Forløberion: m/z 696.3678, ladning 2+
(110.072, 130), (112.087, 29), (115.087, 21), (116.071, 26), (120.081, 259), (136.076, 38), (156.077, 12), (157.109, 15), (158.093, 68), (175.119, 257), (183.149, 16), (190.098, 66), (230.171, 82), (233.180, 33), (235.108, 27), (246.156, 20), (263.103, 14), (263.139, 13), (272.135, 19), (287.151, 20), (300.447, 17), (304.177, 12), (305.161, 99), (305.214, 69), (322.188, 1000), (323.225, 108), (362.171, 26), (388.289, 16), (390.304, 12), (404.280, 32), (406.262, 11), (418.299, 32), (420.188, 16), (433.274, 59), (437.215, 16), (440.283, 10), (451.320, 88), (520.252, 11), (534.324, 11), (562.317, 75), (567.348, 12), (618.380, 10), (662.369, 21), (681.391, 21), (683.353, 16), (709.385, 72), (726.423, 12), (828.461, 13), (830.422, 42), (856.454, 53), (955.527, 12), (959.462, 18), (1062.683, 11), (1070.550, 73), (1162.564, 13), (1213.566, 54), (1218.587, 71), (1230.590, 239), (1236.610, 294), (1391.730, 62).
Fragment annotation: 322.188 [y2], 120.081 [imm. F], 175.119 [y1], 305.161 [y2-NH3], 562.317 [b2], 1070.550 [b6], 709.385 [b3], 305.214 [tag ion], 158.093 [y1-NH3], 1391.730 [precursor], 433.274 [b1], 856.454 [b4], 830.422 [y6], 112.087 [imm. R-NH3], 235.108 [int. DF-CO], 362.171 [int. FVD], 681.391 [a3], 959.462 [y7], 420.188 [y3-NH3], 683.353 [y5], 437.215 [y3], 157.109 [y1-H2O], 263.103 [int. DF], 828.461 [a4], 304.177 [y2-H2O], 955.527 [b5], 534.324 [a2]
Shortlist: {"[+304.2071]-QEFFVDFR": "99%"}
PTMs: a TMTpro tag on the N-terminus | Formula: C60[13C]7H95N13[15N]2O17 | Precursor error: +0.3 ppm | Intensity explained: 61% | Backbone bonds with an ion: 7 of 7 | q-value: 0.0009 | Source protein: Inhibin beta C chain (INHBC, P55103) | Residues: 250-257 | Taxon: Homo sapiens | Measured neutral mass: 1390.721 Da | Stretches of unproven order: none

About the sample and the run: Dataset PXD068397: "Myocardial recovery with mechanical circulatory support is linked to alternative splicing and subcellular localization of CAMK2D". Taxon: Homo sapiens. Digestion protease: trypsin. Run on Q Exactive HF-X. The peak lists were processed by MaxQuant, which moves fragments of known charge to their 1+ m/z.